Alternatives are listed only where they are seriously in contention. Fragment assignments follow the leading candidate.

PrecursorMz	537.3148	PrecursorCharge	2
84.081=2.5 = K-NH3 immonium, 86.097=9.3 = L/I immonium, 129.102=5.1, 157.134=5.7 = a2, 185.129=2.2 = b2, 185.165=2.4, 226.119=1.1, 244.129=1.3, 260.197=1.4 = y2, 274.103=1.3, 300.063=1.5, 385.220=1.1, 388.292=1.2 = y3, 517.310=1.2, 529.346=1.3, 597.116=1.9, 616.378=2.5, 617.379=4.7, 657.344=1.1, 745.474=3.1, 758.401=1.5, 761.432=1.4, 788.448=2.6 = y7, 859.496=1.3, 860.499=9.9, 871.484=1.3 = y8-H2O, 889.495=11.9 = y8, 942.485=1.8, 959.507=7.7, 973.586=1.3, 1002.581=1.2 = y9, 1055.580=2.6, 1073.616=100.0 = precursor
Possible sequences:
1. ALTGDEVKKI	99%
PTMs: none
Molecular formula: C47H84N12O16
Theoretical neutral mass: 1072.6128 Da
Mass error: +2.1 ppm
Precursor neutral mass: 1072.615 Da

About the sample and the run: This sample is of Homo sapiens origin. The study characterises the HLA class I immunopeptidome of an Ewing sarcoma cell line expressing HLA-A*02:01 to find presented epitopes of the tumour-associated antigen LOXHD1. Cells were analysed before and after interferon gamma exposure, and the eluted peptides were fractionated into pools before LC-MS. Conditions of this sample: run type: fraction series; strain: SK-N-MC expressing HLA-A*02:01; material: cells; health: Ewing sarcoma; treatment: untreated; extract: HLA class I peptides (bb7.2 immunoprecipitation); fraction: 4. No protease step here; the peptides were measured undigested. Acquisition instrument: Orbitrap Fusion.